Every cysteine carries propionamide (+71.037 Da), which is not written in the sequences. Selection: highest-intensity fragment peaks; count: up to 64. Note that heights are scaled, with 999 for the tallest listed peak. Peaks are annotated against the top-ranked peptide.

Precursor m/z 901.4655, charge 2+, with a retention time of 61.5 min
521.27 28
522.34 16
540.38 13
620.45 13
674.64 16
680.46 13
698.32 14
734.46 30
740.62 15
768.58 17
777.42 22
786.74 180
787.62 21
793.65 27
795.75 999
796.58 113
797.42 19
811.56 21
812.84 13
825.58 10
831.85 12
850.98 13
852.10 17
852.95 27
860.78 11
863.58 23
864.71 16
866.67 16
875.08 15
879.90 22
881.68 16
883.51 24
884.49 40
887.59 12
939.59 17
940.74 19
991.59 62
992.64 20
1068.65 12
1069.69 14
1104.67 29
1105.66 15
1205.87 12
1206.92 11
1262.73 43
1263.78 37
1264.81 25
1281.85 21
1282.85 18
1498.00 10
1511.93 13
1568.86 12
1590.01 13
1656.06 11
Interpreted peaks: 521.27 is y5; 620.45 is y6; 734.46 is y7; 786.74 is y15-H2O 2+; 793.65 is b8-H2O; 795.75 is y15 2+; 811.56 is b8; 863.58 is y8; 864.71 is y8 13C; 939.59 is b9; 991.59 is y9; 992.64 is y9 13C; 1068.65 is b10; 1104.67 is y10; 1105.66 is y10 13C; 1262.73 is y12; 1281.85 is b12; 1282.85 is b12 13C; 1568.86 is b15
Peptide candidates:
#1 VLPTEGTLQENVSEASK: 0.99
Mods: none
Precursor mass error: +3.3 ppm
Matched intensity: 70%
Cleavages seen: 9 of 16
Observed mass: 1800.916 Da
Specificity: one end was not made by the enzyme

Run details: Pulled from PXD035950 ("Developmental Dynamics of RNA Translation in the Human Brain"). Sample origin: Homo sapiens. Sample details: material: neurons. Digestion of the proteins employed trypsin. The instrument was LTQ Orbitrap Velos, and the fragmentation method was CID. The fragment scans are low resolution (about ±0.5 m/z).